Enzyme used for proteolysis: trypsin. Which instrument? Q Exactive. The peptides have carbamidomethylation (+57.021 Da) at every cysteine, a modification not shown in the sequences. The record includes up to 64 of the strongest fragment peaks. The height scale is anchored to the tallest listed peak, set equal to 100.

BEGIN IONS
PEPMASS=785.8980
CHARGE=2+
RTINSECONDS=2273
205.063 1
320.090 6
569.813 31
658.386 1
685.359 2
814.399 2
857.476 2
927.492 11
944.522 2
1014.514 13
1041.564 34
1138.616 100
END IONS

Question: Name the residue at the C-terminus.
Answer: R (arginine).

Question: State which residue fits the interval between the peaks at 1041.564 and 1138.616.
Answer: The distance between the peaks is 97.052, which fits the residue mass of proline (P), 97.053.

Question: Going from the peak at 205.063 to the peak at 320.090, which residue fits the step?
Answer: That is a gap of 115.027, so it matches aspartate (D) (residue mass 115.027).

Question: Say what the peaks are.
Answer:
658.386: y(5)+
857.476: y(8)+ +AGA
1041.564: y(10)+ +PS
1138.616: y(11)+ +P
569.813: y(11)++
205.063: b(2)+ +M(+15.99)G
320.090: b(3)+ +D
927.492: y(9)-NH3+

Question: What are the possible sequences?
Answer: M(+15.99)GDLPPSAGAQLEIR (secure)

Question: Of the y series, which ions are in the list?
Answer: y5, y8, y10 and y11.